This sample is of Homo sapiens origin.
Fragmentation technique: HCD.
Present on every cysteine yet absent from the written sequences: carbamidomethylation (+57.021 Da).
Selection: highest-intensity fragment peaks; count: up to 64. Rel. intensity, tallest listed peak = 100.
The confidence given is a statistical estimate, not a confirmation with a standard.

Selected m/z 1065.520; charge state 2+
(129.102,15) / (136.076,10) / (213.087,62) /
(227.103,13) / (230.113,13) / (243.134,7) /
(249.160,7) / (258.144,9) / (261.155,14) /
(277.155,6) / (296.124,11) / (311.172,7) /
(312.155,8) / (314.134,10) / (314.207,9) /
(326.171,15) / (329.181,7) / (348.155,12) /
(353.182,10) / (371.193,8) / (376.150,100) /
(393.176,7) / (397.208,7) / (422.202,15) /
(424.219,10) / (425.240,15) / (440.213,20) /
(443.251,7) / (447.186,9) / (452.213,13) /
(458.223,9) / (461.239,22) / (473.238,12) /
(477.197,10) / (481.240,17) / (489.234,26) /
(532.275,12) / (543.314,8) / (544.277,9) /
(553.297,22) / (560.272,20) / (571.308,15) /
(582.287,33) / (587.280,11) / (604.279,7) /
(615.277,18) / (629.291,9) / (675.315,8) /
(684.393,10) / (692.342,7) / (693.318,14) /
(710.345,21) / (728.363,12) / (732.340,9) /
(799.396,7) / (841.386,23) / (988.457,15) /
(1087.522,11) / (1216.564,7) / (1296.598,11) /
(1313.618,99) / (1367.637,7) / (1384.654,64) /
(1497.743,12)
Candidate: VGTPDYIAPEVFMQTGYNK
Assignment confidence: confident, 99%
Could also be: nothing close
Chemical formula: C97H144N22O30S; Theoretical neutral mass: 2129.0139 Da; Intensity explained: 74%; Bonds covered: 13 of 18; Order taken from the database: V1-T3, P4-Y6, N18-K19
Peak assignments: 261.155 (y2); 424.219 (y3); 481.240 (y4); 582.287 (y5); 710.345 (y6); 841.386 (y7); 988.457 (y8); 1087.522 (y9); 1216.564 (y10); 1313.618 (y11); 1384.654 (y12); 1497.743 (y13); 258.144 (b3); 692.342 (y6-18); 693.318 (y6-17); 1296.598 (y11-17); 1367.637 (y12-17); 452.213 (b5-18); 615.277 (b6-18); 728.363 (b7-18); 799.396 (b8-18); 129.102 (a2); 213.087 (int. PD); 227.103 (int. PE); 230.113 (int. QT); 249.160 (int. YI-28); 277.155 (int. YI); 296.124 (int. TPD-18); 314.134 (int. TPD); 326.171 (int. PEV); 376.150 (int. PDY); 397.208 (int. APEV); 473.238 (int. PEVF); 477.197 (int. TPDY); 489.234 (int. PDYI); 560.272 (int. PDYIA); 604.279 (int. PEVFM); 732.340 (int. PEVFMQ); 136.076 (Y immonium)